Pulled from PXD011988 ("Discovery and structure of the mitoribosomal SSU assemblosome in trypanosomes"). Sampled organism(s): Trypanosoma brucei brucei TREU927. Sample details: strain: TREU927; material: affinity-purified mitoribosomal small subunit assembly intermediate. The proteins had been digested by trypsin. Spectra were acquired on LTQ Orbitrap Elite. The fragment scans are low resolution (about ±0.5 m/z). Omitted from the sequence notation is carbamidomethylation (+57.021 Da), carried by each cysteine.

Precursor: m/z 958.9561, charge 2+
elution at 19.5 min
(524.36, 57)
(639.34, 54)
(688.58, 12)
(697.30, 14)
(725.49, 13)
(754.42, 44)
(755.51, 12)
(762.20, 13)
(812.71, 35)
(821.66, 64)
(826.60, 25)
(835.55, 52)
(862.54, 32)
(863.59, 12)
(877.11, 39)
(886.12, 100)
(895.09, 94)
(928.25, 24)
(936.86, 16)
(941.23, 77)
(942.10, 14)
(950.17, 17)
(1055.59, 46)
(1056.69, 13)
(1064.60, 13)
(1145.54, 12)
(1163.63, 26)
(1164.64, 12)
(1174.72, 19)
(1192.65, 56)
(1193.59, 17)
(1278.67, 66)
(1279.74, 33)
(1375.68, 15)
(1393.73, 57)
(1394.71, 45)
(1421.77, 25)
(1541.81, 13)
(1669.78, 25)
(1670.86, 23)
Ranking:
  KFGYTQHTTVDDFETK | 99%
Formula: C86H125N21O29; Monoisotopic mass: 1915.8952 Da; Bond coverage: 10 of 15; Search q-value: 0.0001
Assignments: y4 = 524.36, y5 = 639.34, a6 or b12++ = 697.30, b6 = 725.49, y6 = 754.42, y6 13C = 755.51, y14++ = 821.66, b7 = 862.54, b7 13C = 863.59, b15++ or y15-H2O++ = 886.12, y15++ = 895.09, p-H2O++ = 950.17, y9 = 1055.59, y9 13C = 1056.69, b9 = 1064.60, b10 = 1163.63, b10 13C = 1164.64, y10 = 1192.65, y10 13C = 1193.59, b11 = 1278.67, b11 13C = 1279.74, b12-H2O = 1375.68, b12 = 1393.73, b12 13C = 1394.71, y12 = 1421.77, b14 = 1669.78, b14 13C = 1670.86